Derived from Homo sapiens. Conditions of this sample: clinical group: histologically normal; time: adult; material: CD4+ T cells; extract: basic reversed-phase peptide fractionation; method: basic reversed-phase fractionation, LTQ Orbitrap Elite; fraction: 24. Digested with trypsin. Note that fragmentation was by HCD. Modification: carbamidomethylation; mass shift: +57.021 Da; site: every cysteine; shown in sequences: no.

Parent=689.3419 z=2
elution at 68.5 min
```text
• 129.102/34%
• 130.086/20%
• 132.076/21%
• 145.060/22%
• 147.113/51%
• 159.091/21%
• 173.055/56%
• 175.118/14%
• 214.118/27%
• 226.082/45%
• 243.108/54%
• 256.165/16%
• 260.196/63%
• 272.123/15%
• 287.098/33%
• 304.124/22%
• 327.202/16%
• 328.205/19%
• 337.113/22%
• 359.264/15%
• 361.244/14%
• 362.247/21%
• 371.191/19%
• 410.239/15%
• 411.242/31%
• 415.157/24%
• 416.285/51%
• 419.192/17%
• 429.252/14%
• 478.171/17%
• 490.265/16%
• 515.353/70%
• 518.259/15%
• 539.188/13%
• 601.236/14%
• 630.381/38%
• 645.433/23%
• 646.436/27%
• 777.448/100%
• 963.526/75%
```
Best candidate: (carb)-ENQWFDVGVIK (99%)
Elemental formula: C63H92N16O19 | Share of listed intensity explained: 67% | Protein match: Host cell factor 1 (HCFC1, P51610) | Species: Homo sapiens | Measured neutral mass: 1376.669 Da | Order not fixed by the main ion series: none
Fragment assignments:
- y_1-H2O, 129.102
- y_1-NH3, 130.086
- a_1, 145.060
- y_1, 147.113
- Imm-W, 159.091
- b_1, 173.055
- int. NQ, 243.108
- int. VGV, 256.165
- y_2, 260.196
- int. DVG, 272.123
- b_2, 287.098
- y_3, 359.264
- int. DVGV, 371.191
- b_3, 415.157
- y_4, 416.285
- int. FDVG, 419.192
- y_5, 515.353
- b_4, 601.236
- y_6, 630.381
- y_7, 777.448
- y_8, 963.526